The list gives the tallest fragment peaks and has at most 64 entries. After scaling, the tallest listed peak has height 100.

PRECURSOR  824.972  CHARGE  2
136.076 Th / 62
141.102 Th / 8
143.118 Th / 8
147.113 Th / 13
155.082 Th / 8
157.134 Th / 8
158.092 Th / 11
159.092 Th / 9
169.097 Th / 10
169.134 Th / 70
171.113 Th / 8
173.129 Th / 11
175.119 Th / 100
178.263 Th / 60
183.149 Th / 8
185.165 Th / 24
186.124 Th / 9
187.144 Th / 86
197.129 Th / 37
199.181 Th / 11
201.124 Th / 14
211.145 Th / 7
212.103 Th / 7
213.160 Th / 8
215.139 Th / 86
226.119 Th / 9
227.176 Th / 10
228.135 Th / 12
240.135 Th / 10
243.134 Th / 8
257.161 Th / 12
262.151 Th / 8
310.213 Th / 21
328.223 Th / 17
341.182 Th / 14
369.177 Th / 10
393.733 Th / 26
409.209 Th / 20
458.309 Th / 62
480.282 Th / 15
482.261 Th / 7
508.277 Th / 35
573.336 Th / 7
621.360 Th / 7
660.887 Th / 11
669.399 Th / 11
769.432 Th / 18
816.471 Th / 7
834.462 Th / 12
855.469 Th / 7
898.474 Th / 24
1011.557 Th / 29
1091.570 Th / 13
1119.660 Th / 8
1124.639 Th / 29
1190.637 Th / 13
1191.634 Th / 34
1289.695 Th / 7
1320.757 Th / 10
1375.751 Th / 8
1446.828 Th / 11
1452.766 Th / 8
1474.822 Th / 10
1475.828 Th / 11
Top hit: [Gln->pyro-Glu]-QSIPVLLEGRDALVR
Match confidence: 99%
Runners-up: none found
Modified residues: cyclisation to pyroglutamate on the N-terminus
Elemental formula: C73H125N21O22
Monoisotopic mass: 1647.9308 Da
Intensity explained: 41%
Backbone bonds with an ion: 9 of 14
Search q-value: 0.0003
Protein match: ATP-dependent DNA helicase DDX31 (DDX31, Q9H8H2)
Species: Homo sapiens
Peak labels: 158.092 = y1-NH3; 175.119 = y1; 257.161 = y2-NH3; 310.213 = internal IPV; 393.733 = y7(2+); 409.209 = b4; 458.309 = y4; 480.282 = a5; 508.277 = b5; 573.336 = y5; 621.360 = b6; 660.887 = y12-NH3(2+); 669.399 = y12(2+); 769.432 = y7-NH3; 898.474 = y8-NH3; 1011.557 = y9-NH3; 1124.639 = y10-NH3; 1191.634 = b11; 1320.757 = y12-NH3; 1375.751 = b13; 1446.828 = a14; 1474.822 = b14; 1475.828 = b14 13C

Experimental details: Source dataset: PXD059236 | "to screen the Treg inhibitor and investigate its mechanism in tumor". Derived from Homo sapiens. Sample conditions: strain: HEK293T expressing RUNX1-Clu-Myc; genotype: overexpression of RUNX1-Clu-Myc; treatment: MG132 then Lanatoside C; dose: MG132 5 µM; time: MG132 1 h, then Lanatoside C 6 h. Digested with trypsin. These are HCD spectra acquired on Orbitrap Fusion Lumos.